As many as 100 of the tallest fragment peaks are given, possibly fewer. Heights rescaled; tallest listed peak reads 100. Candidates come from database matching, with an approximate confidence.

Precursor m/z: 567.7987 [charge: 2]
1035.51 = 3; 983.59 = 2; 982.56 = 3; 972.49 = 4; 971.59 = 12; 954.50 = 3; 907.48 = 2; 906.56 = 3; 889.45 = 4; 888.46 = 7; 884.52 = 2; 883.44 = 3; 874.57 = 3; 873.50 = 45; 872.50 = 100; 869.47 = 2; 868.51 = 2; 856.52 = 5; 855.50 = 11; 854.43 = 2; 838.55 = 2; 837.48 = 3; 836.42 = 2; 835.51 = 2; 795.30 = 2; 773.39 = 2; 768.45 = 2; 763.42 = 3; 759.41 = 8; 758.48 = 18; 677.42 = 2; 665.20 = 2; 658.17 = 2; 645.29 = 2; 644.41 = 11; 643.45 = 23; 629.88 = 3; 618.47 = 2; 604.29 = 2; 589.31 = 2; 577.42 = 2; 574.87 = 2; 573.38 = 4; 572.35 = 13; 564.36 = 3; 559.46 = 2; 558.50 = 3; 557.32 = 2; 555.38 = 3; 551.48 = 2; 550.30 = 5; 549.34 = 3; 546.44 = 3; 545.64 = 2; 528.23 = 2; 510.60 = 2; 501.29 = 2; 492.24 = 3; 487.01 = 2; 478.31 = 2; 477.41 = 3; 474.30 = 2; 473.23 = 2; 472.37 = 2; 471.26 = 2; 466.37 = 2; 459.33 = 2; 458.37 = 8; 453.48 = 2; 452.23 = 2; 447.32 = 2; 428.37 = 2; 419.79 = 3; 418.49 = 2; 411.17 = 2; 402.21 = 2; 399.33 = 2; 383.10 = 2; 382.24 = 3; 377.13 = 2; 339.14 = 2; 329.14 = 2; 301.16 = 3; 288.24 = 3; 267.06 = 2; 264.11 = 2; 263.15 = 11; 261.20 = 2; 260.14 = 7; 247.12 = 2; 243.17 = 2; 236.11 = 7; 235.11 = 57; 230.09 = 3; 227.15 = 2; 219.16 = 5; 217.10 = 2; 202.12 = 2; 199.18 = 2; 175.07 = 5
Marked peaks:
| m/z | ion |
|---|---|
| 175.07 | y1 |
| 288.24 | y2 |
| 458.37 | y4 |
| 572.35 | y5 |
| 643.45 | y6 |
| 758.48 | y7 |
| 872.50 | y8 |
| 971.59 | y9 |
| 263.15 | b2 |
| 377.13 | b3 |
| 492.24 | b4 |
| 677.42 | b6 |
| 555.38 | y5-NH3 |
| 854.43 | y8-H2O |
| 855.50 | y8-NH3 |
| 954.50 | y9-NH3 |
| 235.11 | a2 |
| 459.33 | y4 M+1 |
| 573.38 | y5 M+1 |
| 644.41 | y6 M+1 |
| 759.41 | y7 M+1 |
| 856.52 | y8-NH3 M+1 |
| 873.50 | y8 M+1 |
| 972.49 | y9 M+1 |
Proposed peptide: YVNDANGLLR
Assignment confidence: 99%
Other candidates: none
Mods: none
Mass error: -0.1 ppm
Order taken from the database: G7-L8

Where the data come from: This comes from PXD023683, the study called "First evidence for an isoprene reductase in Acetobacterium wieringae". Protein digestion was performed with trypsin. Precursors were fragmented using HCD; instrument: Orbitrap Fusion Lumos. Fragment tolerance: 0.5 m/z.